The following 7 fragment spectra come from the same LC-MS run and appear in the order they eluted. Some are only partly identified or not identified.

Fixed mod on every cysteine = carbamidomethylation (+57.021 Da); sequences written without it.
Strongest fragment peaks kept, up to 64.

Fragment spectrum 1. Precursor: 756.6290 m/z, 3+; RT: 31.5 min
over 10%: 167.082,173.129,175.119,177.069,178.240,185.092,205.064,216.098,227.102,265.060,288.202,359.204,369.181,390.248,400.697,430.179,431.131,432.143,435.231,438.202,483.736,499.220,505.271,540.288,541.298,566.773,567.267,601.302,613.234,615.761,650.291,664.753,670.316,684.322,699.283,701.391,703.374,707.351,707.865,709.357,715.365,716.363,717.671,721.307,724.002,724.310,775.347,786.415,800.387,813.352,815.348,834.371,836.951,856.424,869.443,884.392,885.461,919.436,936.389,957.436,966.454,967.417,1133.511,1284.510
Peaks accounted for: 175.119 y1, 390.248 y3, 505.271 y4, 703.374 y6, 967.417 y8, 205.064 b2, 869.443 y8-H3PO4, 435.231 y8-H3PO4^2, 1133.511 y10-H3PO4, 699.283 y12-H3PO4^2, 177.069 a2
Candidate: M[Oxidation]GPSSSPIPS[Phospho]PS[Phospho]PS[Phospho]PTDSKR
Match confidence: 65%
Alternatives: M[Oxidation]GPSSS[Phospho]PIPSPS[Phospho]PS[Phospho]PTDSKR [5%]; M[Oxidation]GPSSS[Phospho]PIPS[Phospho]PSPS[Phospho]PTDSKR [5%]
The peaks do not settle the modification site.
Measured neutral mass: 2266.865 Da

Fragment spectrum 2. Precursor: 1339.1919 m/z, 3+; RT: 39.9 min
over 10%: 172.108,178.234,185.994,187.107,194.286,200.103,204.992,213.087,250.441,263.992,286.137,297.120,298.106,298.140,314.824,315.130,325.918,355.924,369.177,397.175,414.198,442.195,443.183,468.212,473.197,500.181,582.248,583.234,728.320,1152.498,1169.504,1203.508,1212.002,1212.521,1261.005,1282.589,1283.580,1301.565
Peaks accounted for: 500.181 y4, 200.103 b2, 315.130 b3, 414.198 b4, 728.320 b7, 297.120 b3-H2O, 298.106 b3-NH3, 397.175 b4-NH3, 468.212 b5-NH3, 582.248 b6-H2O, 583.234 b6-NH3, 1169.504 b11-H2O, 1282.589 b12-H2O, 1283.580 b12-NH3, 172.108 a2, 286.137 internal-ADV, 298.140 internal-PAE, 473.197 internal-DQQT
Candidate: QADVADQQTTELPAENGET[Phospho]ENQS[Phospho]PASEEEKEAKS[Phospho]D
Match confidence: 15%
Alternatives: QADVADQQTT[Phospho]ELPAENGETENQS[Phospho]PASEEEKEAKS[Phospho]D [10%]; QADVADQQT[Phospho]TELPAENGETENQS[Phospho]PASEEEKEAKS[Phospho]D [10%]
The peaks do not settle the modification site.
Measured neutral mass: 4014.554 Da

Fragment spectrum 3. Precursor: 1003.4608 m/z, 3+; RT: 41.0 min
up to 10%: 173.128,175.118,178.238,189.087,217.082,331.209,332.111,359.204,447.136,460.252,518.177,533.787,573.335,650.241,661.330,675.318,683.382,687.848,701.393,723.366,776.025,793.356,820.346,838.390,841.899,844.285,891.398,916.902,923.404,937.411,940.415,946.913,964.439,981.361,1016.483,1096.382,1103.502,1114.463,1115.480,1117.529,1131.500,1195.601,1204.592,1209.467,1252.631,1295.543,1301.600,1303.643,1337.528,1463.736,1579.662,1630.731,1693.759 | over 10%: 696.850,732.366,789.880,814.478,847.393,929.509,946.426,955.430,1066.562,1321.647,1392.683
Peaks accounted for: 175.118 y1, 359.204 y6^2, 1463.736 y12, 732.366 y12^2, 789.880 y13^2, 1693.759 y14, 847.393 y14^2, 723.366 y12-H2O^2, 838.390 y14-H2O^2, 946.426 y16-H3PO4^2
Candidate: KILAPDMFTES[Phospho]DDM[Oxidation]FAAYFDSARLR via the M+2 peak
Match confidence: 20%
Alternatives: KILAPDMFT[Phospho]ESDDM[Oxidation]FAAYFDSARLR via the M+2 peak [5%]
The peaks do not settle the modification site.
Measured neutral mass: 3007.361 Da (M+2 peak)

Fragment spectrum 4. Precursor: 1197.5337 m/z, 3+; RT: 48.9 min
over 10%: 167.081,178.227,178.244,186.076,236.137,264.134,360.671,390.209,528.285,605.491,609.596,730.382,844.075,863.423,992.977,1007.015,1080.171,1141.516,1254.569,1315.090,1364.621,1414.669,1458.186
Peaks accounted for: 390.209 y3, 730.382 y6, 992.977 y17^2, 1315.090 y23^2, 1364.621 y24^2, 863.423 b9-H3PO4
Candidate: GQS[Phospho]PPESVVPEESSDVREGCLEAPQDKPDQSR via the M+1 peak
Match confidence: 50%
Alternatives: GQSPPES[Phospho]VVPEESSDVREGCLEAPQDKPDQSR via the M+1 peak [10%]
The peaks do not settle the modification site.
Measured neutral mass: 3589.579 Da (M+1 peak)

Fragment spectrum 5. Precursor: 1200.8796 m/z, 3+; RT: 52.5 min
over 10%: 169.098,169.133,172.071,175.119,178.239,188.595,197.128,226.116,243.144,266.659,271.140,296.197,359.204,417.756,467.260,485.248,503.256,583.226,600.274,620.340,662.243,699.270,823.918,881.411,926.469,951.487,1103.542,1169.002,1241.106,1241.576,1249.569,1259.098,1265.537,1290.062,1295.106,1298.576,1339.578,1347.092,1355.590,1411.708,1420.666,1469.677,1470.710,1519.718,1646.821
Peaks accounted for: 175.119 y1, 359.204 y3, 583.226 y5, 172.071 b2, 271.140 b3, 467.260 b5, 485.248 y5-H3PO4, 1249.569 y23-H3PO4^2, 243.144 a3, 296.197 internal-VPV
Candidate: GNVPVVLNNPYSENEQSPASGKQS[Phospho]PTKNGS[Phospho]PSR via the M+1 peak
Match confidence: 25%
Alternatives: GNVPVVLNNPYSENEQS[Phospho]PASGKQSPTKNGS[Phospho]PSR via the M+1 peak [10%]; GNVPVVLNNPYSENEQS[Phospho]PASGKQS[Phospho]PTKNGSPSR via the M+1 peak [10%]; GNVPVVLNNPYSENEQSPASGKQSPT[Phospho]KNGS[Phospho]PSR via the M+1 peak [5%]
The peaks do not settle the modification site.
Measured neutral mass: 3599.617 Da (M+1 peak)

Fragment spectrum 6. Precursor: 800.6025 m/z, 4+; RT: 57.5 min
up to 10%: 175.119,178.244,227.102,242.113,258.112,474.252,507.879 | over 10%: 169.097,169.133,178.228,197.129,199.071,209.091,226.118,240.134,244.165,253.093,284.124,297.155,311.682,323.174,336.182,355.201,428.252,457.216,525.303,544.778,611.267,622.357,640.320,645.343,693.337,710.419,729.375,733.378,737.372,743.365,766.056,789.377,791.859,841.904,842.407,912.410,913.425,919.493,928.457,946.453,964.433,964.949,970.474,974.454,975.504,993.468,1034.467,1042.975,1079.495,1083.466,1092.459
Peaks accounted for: 428.252 y4, 525.303 y5, 622.357 y6, 311.682 y6^2, 791.859 b13^2, 693.337 b12-H3PO4^2, 226.118 internal-GPA, 297.155 internal-PAQ, 323.174 internal-QPP
Candidate: MGRFPVREDLS[Phospho]DVTDEDT[Phospho]GPAQPPPPSK via the M+1 peak
Match confidence: 45%
Alternatives: MGRFPVREDLS[Phospho]DVTDEDT[Phospho]GPAQ[Deamidated]PPPPSK [30%]; MGRFPVREDLS[Phospho]DVT[Phospho]DEDTGPAQPPPPSK via the M+1 peak [20%]
Source protein: Rab-like protein 6 (Rabl6, Q5U3K5)
Location: 584-611
Measured neutral mass: 3198.381 Da (M+1 peak)

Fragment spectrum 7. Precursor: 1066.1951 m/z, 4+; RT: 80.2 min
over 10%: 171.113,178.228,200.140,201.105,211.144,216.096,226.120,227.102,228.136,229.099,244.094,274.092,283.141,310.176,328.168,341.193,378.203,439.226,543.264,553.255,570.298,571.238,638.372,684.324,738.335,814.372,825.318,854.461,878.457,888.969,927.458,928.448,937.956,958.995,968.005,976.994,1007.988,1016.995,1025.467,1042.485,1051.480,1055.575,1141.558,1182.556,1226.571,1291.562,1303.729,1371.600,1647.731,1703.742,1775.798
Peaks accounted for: 341.193 y3, 570.298 y5, 814.372 y7, 927.458 y8, 1042.485 y9, 1141.558 y10, 1371.600 y12, 1703.742 y15, 1051.480 y19^2, 228.136 b3, 638.372 b7, 1025.467 y9-NH3, 200.140 a3, 283.141 internal-GPQ, 328.168 internal-PMV
Candidate: VGAKGPQQDS[Phospho]DS[Phospho]DDGEALGGNPMVAGFQDDVDIEDQTHGK via the M+2 peak
Match confidence: 80%
Measured neutral mass: 4260.751 Da (M+2 peak)

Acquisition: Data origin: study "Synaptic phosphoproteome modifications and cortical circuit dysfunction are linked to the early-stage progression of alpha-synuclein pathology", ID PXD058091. organism=Mus musculus. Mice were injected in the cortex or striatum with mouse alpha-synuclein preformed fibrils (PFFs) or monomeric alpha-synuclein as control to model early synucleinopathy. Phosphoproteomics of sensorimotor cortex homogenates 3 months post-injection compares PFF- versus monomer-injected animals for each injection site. The sample: strain: C57; material: sensorimotor cortex homogenate; treatment: monomeric alpha-synuclein (control); time: 3 months post-injection; extract: phosphopeptide enrichment (PolyMAC). The peptides come from proteins digested with trypsin. Run on Orbitrap Fusion Lumos, fragmented with HCD.